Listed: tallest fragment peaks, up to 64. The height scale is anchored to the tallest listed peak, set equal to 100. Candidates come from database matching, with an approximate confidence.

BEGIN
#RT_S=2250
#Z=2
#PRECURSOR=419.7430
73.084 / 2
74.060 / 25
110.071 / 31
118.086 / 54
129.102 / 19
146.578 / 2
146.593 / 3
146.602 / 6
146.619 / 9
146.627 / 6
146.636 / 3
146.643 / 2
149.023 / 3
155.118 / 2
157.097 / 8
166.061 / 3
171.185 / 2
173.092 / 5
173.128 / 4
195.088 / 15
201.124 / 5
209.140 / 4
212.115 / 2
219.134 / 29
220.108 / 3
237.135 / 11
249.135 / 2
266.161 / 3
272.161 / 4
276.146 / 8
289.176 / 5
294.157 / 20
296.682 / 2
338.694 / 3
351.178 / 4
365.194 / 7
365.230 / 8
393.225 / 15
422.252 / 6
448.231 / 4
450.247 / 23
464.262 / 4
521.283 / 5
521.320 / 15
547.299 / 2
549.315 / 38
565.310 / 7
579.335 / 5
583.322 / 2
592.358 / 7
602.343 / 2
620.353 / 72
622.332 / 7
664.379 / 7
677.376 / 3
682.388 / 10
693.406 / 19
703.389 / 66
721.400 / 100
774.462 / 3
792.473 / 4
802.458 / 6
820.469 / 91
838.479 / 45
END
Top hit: GVVHGVATV [confident, 99%]
Calculated monoisotopic mass: 837.4709 Da
Precursor mass error: +0.7 ppm
From protein: Alpha-synuclein (SNCA, P37840)
Species: Homo sapiens
Order taken from the database: G1-V2
Identified fragments: immonium T = 74.060 | immonium H = 110.071 | y1 = 118.086 | a2 = 129.102 | b2 = 157.097 | internal AT = 173.092 | internal HG = 195.088 | y2-H2O = 201.124 | internal VH-CO = 209.140 | y2 = 219.134 | internal VH = 237.135 | y3-H2O = 272.161 | internal VHG = 294.157 | internal HGVA = 365.194 | a4 = 365.230 | b4 = 393.225 | a5 = 422.252 | b5 = 450.247 | a6 = 521.320 | b6 = 549.315 | y6-H2O = 565.310 | y6 = 583.322 | a7 = 592.358 | b7-H2O = 602.343 | b7 = 620.353 | y7-H2O = 664.379 | y7 = 682.388 | a8 = 693.406 | b8-H2O = 703.389 | b8 = 721.400 | prec = 838.479

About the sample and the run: This one is from Homo sapiens. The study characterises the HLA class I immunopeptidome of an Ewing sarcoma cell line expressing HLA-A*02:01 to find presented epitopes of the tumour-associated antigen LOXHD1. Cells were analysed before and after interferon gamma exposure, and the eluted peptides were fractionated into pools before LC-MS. The workflow contained no protease digestion step. What were the spectra measured on? Orbitrap Fusion.